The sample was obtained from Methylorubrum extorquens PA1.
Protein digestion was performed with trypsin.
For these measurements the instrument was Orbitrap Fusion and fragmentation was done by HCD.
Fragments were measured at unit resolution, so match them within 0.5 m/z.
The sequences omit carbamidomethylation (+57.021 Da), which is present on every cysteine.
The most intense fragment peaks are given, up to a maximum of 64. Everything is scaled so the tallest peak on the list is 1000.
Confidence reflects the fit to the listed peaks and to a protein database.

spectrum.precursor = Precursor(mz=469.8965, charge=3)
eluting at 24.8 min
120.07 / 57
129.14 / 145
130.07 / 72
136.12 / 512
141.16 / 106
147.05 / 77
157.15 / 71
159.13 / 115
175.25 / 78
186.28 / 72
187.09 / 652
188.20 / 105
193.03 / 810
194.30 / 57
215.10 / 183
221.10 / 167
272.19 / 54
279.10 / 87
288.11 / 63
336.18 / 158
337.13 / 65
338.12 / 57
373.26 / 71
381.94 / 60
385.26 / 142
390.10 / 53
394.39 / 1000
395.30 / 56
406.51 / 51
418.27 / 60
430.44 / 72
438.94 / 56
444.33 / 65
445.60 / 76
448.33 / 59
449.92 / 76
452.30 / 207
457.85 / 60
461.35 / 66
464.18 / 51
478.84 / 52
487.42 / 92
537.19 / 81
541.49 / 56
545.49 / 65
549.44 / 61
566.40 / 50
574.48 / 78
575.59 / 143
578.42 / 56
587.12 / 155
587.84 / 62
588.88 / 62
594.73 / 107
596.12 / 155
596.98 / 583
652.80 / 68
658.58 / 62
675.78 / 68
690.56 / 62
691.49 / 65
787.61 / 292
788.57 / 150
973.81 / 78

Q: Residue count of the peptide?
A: Its length is 14 residues.

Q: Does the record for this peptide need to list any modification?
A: No reportable modification.

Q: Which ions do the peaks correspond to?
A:
575.59 → y6
690.56 → y7 +D
787.61 → y8 +P
394.39 → y8 2+
487.42 → y10 2+ +GE
537.19 → y11 2+ +V
594.73 → y12 2+ +D
221.10 → b2 +GY
336.18 → b3 +D
587.84 → b12 2+
129.14 → y1-H2O
373.26 → y4-NH3
385.26 → y8-H2O 2+
193.03 → a2
136.12 → imm Y
788.57 → y8 isotope

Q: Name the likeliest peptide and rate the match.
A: GYDVGEPDGKVGSK
ID confidence: 99%

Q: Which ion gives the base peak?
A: Assignment for m/z 394.39: y8 2+, i.e. the last 8 residues (PDGKVGSK), charge 2+.

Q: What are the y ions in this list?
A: y6, y7, y8, y10, y11 and y12.

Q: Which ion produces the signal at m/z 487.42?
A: Peak m/z 487.42 -> y10 2+: the last 10 residues (GEPDGKVGSK), charge 2+.